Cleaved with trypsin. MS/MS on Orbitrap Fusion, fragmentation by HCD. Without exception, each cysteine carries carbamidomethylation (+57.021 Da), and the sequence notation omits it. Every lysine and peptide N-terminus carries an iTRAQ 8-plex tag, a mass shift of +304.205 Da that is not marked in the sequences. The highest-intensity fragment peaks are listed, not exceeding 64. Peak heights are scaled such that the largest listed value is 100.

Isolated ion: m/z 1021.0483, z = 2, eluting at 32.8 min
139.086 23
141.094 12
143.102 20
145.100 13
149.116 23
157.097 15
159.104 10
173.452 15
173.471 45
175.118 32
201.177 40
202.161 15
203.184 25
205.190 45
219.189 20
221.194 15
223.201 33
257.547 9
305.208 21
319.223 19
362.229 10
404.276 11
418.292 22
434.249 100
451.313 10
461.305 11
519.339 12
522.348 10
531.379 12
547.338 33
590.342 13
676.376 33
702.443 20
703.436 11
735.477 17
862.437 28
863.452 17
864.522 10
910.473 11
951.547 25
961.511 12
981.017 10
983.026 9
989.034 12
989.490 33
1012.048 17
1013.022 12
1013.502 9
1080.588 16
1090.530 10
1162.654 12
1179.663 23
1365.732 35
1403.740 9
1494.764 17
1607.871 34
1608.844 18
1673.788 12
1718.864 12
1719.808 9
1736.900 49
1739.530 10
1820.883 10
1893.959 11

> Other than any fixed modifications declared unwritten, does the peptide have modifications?
No, none.

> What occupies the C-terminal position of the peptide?
R (arginine).

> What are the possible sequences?
ELEGEVESEQKR - near certain

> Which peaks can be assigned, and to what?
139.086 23 ?
141.094 12 ?
143.102 20 ?
145.100 13 ?
149.116 23 ?
157.097 15 ?
159.104 10 ?
173.452 15 ?
173.471 45 ?
175.118 32 y(1)
201.177 40 ?
202.161 15 ?
203.184 25 ?
205.190 45 ?
219.189 20 ?
221.194 15 ?
223.201 33 ?
257.547 9 ?
305.208 21 ?
319.223 19 ?
362.229 10 ?
404.276 11 ?
418.292 22 ?
434.249 100 b(1)
451.313 10 ?
461.305 11 ?
519.339 12 a(2)
522.348 10 ?
531.379 12 ?
547.338 33 b(2)
590.342 13 y(7)++
676.376 33 b(3)
702.443 20 ?
703.436 11 ?
735.477 17 y(3)
862.437 28 b(5)
863.452 17 ?
864.522 10 y(4)
910.473 11 ?
951.547 25 y(5)
961.511 12 b(6)
981.017 10 ?
983.026 9 ?
989.034 12 ?
989.490 33 ?
1012.048 17 prec-H2O++
1013.022 12 ?
1013.502 9 ?
1080.588 16 y(6)
1090.530 10 ?
1162.654 12 y(7)-NH3
1179.663 23 y(7)
1365.732 35 y(9)
1403.740 9 ?
1494.764 17 y(10)
1607.871 34 y(11)
1608.844 18 ?
1673.788 12 ?
1718.864 12 ?
1719.808 9 ?
1736.900 49 ?
1739.530 10 ?
1820.883 10 ?
1893.959 11 ?

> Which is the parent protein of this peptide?
Myosin-2 (MYH2, Q9TV63), residues 1825 to 1836; it is shared, with other genes numbering 10.

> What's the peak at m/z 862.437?
You are looking at b(5) at m/z 862.437, which corresponds to the first 5 residues (ELEGE), charge 1+.

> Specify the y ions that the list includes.
y1, y3, y4, y5, y6, y7, y9, y10 and y11.